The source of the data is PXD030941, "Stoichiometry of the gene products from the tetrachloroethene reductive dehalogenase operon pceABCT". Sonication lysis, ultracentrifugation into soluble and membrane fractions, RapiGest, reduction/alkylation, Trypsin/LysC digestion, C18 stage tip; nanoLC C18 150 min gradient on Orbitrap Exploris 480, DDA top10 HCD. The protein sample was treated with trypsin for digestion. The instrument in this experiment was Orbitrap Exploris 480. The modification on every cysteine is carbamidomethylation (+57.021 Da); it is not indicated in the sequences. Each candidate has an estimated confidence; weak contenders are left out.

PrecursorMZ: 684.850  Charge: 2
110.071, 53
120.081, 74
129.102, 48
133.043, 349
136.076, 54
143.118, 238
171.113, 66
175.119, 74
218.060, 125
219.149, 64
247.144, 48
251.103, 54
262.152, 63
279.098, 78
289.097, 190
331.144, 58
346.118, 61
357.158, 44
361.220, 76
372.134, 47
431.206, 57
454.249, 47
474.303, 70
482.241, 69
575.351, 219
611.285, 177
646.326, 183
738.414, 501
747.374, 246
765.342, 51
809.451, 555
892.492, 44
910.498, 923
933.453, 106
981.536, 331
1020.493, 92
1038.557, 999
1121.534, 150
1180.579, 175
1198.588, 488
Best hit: GICGATAYTIVSR, probability 0.99
Chemical formula: C58H97N17O19S | Calculated monoisotopic mass: 1367.6867 Da | Stretches of unproven order: G1-I2
Annotated peaks: 175.119 [y1], 262.152 [y2], 361.220 [y3], 474.303 [y4], 575.351 [y5], 738.414 [y6], 809.451 [y7], 910.498 [y8], 981.536 [y9], 1038.557 [y10], 1198.588 [y11], 171.113 [b2], 331.144 [b3], 892.492 [y8-H2O], 1180.579 [y11-H2O], 143.118 [a2], 218.060 [int(CG)], 289.097 [int(CGA)], 133.043 [Imm-C(cam)], 136.076 [Imm-Y]